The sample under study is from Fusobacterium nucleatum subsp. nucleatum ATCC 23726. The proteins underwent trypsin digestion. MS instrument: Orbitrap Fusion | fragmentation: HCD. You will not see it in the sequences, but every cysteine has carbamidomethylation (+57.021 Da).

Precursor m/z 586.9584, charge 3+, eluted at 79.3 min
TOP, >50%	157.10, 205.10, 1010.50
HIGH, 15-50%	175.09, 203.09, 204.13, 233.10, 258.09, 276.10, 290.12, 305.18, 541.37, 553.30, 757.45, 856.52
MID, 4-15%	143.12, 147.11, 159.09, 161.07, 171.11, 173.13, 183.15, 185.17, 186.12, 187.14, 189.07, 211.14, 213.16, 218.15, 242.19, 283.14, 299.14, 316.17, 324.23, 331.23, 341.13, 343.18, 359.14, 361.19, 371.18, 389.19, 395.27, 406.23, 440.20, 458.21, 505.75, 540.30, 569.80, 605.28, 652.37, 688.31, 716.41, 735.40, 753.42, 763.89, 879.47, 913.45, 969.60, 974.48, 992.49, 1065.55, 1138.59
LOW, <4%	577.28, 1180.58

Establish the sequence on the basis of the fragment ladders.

For precursor m/z 586.9584 and charge 3+: neutral mass 1757.853 Da.

y ladder from the C-terminus, baseline water + proton = 19.018:
y1 147.11: +128.09 = K
y2 204.13: +57.02 = G
y3 305.18: +101.05 = T
y4 406.23: +101.05 = T
y5 553.30: +147.07 = F
y6 652.37: +99.07 = V
y7 753.42: +101.05 = T
y8 913.45: +160.03 = C(+57.02)
y9 1010.50: +97.05 = P
y10 1138.59: +128.09 = K
Last y ion to whole peptide (MH+): 620.27 = residues not identified by this step

In the b series, reading runs from the N-terminus and begins at a proton (1.007):
b2 233.10: +232.09 = a gap consistent with M + T
b3 290.12: +57.02 = G

Across the two ladders, b 290.12 to the complement of y 1138.59: 331.16 = residues not identified by this step

Putting the steps together: [232.09 Da]G[331.16 Da]KPCTVFTTGK. This is not a full sequence.

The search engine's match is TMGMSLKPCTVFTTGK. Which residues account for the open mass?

The gap of 232.09 is TM, calculated 232.088.
The gap of 331.16 is MSL, calculated 331.157.
Calculated mass 1757.851 Da; observed 1757.853 Da.

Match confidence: 0.99
Peak identities: 147.11: y1; 186.12: y2-H2O; 204.13: y2; 205.10: a2; 233.10: b2; 258.09: int(GMS-H2O); 276.10: int(GMS); 290.12: b3; 305.18: y3; 341.13: int(PCT-H2O); 359.14: int(PCT); 389.19: int(GMSL); 406.23: y4; 458.21: int(PCTV); 505.75: y9++; 553.30: y5; 569.80: y10++; 605.28: int(PCTVF); 652.37: y6; 735.40: y7-H2O; 753.42: y7; 763.89: y14++; 913.45: y8; 992.49: y9-H2O; 1010.50: y9; 1138.59: y10
Another precursor seems to contribute: AMIVSEPILAK [z=2] - 203.09: b2; 218.15: y2; 316.17: b3; 331.23: y3; 541.37: y5; 757.45: y7; 856.52: y8; 969.60: y9